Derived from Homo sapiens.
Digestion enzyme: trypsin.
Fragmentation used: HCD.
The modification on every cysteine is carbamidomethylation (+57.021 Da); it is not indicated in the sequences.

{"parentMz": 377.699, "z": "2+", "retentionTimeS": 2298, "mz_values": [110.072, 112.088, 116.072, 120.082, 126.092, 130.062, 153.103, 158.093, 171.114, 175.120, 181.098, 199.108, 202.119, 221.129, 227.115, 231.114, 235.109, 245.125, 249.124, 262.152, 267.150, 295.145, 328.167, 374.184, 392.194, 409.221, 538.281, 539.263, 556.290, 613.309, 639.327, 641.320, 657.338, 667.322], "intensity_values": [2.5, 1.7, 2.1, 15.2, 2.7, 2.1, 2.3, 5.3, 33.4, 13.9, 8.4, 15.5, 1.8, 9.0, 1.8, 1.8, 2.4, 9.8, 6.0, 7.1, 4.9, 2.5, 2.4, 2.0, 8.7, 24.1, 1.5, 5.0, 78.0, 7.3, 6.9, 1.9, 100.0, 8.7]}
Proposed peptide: PTFFSR (firm)
Formula: C36H51N9O9
Intensity explained: 91%
Backbone bonds with an ion: 5 of 5
Species: Homo sapiens
Order not fixed by the main ion series: none
Interpreted peaks:
| m/z | ion |
|---|---|
| 657.338 | y5 |
| 556.290 | y4 |
| 171.114 | a2 |
| 409.221 | y3 |
| 199.108 | b2 |
| 120.082 | immonium F |
| 175.120 | y1 |
| 245.125 | y2-17 |
| 221.129 | int(TF-28) |
| 392.194 | y3-17 |
| 181.098 | b2-18 |
| 262.152 | y2 |
| 639.327 | y5-18 |
| 249.124 | int(TF) |
| 158.093 | y1-17 |
| 539.263 | y4-17 |
| 267.150 | int(FF-28) |
| 295.145 | int(FF) |
| 328.167 | b3-18 |
| 235.109 | int(FS) |
| 231.114 | int(TF-18) |
| 112.088 | immonium R-17 |
| 538.281 | y4-18 |